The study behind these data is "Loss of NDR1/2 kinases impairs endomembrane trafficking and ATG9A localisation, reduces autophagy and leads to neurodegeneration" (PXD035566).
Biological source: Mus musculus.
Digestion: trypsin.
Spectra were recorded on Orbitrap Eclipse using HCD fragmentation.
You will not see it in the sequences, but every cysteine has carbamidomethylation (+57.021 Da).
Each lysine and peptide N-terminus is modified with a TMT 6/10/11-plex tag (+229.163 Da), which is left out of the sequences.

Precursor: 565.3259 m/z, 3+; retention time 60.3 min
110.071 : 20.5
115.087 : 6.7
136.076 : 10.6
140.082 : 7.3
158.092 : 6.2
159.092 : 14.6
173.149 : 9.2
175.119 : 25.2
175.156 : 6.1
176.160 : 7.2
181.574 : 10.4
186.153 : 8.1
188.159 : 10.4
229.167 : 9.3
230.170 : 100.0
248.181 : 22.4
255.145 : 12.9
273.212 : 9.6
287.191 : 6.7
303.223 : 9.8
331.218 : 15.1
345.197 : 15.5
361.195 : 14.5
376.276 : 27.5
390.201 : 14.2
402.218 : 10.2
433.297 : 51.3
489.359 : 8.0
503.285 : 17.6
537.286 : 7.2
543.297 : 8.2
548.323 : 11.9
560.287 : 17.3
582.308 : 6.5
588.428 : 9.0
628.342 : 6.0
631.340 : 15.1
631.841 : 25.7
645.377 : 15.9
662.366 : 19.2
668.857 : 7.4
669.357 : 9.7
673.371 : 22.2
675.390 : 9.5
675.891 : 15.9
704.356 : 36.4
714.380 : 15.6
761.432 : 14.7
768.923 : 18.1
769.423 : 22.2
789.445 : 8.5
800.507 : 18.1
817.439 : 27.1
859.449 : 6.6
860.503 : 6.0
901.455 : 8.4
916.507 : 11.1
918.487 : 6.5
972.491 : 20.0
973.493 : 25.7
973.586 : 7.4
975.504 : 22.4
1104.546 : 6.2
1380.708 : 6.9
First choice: DGYRLVVNDGK [0.99]
Monoisotopic mass: 1692.9565 Da; Error: -0.3 ppm; Matched intensity: 40%; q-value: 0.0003; Source protein: Adenosine 5'-monophosphoramidase HINT2 (Hint2, Q9D0S9); Residues: 129-139; Precursor neutral mass: 1692.956 Da
What each peak is: 136.08 [immonium Y]; 230.17 [whole tag]; 345.20 [b1]; 361.20 [b4^2+]; 376.28 [y1]; 402.22 [b2]; 433.30 [y2]; 537.29 [a3]; 548.32 [y3]; 631.34 [b9^2+]; 662.37 [y4]; 675.39 [y10^2+]; 704.36 [b4-17]; 761.43 [y5]; 817.44 [b5-17]; 860.50 [y6]; 916.51 [b6-17]; 973.59 [y7]